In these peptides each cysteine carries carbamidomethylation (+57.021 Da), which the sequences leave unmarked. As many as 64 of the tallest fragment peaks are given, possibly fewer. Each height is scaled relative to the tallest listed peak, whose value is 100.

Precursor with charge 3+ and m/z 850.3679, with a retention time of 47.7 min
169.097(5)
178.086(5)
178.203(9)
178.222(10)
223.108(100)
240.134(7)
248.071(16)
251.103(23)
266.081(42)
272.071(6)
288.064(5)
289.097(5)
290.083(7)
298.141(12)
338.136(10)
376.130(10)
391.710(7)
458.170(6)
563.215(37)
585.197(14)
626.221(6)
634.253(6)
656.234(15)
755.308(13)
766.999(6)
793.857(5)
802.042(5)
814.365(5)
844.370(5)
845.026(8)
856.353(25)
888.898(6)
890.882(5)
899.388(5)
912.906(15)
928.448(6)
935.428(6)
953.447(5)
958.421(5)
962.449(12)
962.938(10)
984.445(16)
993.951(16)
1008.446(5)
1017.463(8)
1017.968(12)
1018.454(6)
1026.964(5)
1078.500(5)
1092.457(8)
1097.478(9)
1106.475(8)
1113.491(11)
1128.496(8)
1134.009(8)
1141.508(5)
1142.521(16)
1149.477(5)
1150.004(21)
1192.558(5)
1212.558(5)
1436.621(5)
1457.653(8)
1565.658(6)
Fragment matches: -
Call: not identified

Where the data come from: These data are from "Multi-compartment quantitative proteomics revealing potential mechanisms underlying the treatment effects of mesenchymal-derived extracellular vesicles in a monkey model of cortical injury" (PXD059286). Organism(s): Macaca mulatta. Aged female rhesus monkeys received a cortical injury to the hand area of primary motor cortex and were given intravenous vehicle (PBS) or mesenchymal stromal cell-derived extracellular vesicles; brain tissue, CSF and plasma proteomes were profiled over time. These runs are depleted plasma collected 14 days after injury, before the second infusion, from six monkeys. Proteins were subjected to digestion with trypsin. MS/MS on Orbitrap Fusion Lumos, fragmentation by HCD.